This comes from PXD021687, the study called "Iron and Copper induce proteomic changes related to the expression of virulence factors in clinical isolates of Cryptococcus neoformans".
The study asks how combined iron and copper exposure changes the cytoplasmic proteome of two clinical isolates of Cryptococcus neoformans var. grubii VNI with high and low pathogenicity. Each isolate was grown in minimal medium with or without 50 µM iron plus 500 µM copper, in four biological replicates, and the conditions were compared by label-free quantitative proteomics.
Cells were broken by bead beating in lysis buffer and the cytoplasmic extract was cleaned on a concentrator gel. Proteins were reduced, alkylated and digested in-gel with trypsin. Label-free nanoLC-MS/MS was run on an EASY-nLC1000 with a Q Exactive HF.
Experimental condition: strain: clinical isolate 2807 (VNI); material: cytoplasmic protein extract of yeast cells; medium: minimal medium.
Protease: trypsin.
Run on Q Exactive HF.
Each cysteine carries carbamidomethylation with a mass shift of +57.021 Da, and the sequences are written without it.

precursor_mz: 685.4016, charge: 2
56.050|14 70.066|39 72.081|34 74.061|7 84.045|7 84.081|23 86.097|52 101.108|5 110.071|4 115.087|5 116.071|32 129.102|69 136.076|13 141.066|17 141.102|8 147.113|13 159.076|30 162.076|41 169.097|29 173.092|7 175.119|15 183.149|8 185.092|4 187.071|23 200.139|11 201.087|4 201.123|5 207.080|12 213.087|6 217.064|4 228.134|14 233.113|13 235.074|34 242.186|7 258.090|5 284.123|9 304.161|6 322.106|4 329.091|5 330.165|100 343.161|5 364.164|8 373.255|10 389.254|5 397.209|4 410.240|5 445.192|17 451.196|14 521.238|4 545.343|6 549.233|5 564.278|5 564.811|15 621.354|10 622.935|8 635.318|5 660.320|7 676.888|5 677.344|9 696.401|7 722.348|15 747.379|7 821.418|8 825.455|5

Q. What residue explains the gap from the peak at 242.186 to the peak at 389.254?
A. Observed 147.068, residue mass 147.068, matched to phenylalanine (F).

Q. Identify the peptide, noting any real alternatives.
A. KLFGVSHLDVVR
Assignment confidence: 99%

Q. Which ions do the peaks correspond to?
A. 72.081: immonium V, 84.081: immonium K-NH3, 86.097: immonium L/I, 101.108: a1, 110.071: immonium H, 175.119: y1, 242.186: b2, 373.255: y3, 389.254: b3, 545.343: b5, 564.811: y10²⁺, 621.354: y11²⁺, 676.888: p-NH3²⁺, 825.455: y7

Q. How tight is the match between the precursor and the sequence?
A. The error is +0.6 ppm relative to the theoretical m/z of 685.4012.

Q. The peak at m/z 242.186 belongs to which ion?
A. m/z 242.186: b2, the first 2 residues (KL), charge 1+.